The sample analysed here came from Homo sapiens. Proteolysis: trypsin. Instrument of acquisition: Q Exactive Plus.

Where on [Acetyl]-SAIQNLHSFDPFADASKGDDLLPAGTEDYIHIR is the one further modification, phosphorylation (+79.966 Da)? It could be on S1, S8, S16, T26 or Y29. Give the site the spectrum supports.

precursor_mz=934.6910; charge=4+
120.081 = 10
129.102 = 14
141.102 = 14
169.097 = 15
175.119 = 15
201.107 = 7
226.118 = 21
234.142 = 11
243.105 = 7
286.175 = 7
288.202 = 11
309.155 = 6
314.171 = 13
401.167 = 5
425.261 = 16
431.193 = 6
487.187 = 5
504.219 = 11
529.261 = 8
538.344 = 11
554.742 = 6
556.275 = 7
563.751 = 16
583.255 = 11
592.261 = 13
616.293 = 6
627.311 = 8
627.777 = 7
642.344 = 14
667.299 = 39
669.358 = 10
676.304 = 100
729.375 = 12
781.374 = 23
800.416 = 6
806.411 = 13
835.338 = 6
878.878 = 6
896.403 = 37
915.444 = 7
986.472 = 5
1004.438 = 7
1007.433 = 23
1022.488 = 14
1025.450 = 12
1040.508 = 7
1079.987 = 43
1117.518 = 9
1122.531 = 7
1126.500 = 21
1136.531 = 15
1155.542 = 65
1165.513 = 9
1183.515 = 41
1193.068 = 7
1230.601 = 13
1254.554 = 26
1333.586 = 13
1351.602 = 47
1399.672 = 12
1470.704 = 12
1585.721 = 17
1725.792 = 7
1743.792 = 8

Y29 carries the modification: [Acetyl]-SAIQNLHSFDPFADASKGDDLLPAGTEDY[Phospho]IHIR. Y29, not T26, is consistent with y5 at 781.374, y6 at 896.403 and y7 at 1025.450. y11(2+) at 676.304, b20(2+) at 1079.987 and y11 at 1351.602: consistent with Y29, not with S16. The modification must be on Y29, not on S8, to fit y11(2+) at 676.304, b10 at 1155.542 and y11 at 1351.602.

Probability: 0.99
Peak identities: [(120.081, "Imm-F"), (141.102, "int. PA-CO"), (169.097, "int. PA"), (175.119, "y1"), (226.118, "int. PAG"), (286.175, "a3"), (288.202, "y2"), (314.171, "b3"), (401.167, "int. GDDL"), (425.261, "y3"), (431.193, "int. DPFA"), (504.219, "y7-H2O(2+)"), (538.344, "y4"), (554.742, "y8-H2O(2+)"), (556.275, "b5"), (563.751, "y8(2+)"), (583.255, "y9-H2O(2+)"), (592.261, "y9(2+)"), (627.777, "y10(2+)"), (667.299, "y11-H2O(2+)"), (669.358, "b6"), (676.304, "y11(2+)"), (781.374, "y5"), (806.411, "b7"), (896.403, "y6"), (1007.433, "y7-H2O"), (1022.488, "b19(2+)"), (1025.450, "y7"), (1040.508, "b9"), (1079.987, "b20(2+)"), (1126.500, "y8"), (1136.531, "b21(2+)"), (1155.542, "b10"), (1165.513, "y9-H2O"), (1183.515, "y9"), (1193.068, "b22(2+)"), (1254.554, "y10"), (1333.586, "y11-H2O"), (1351.602, "y11"), (1399.672, "b12"), (1470.704, "b13"), (1585.721, "b14"), (1725.792, "b16-H2O"), (1743.792, "b16")]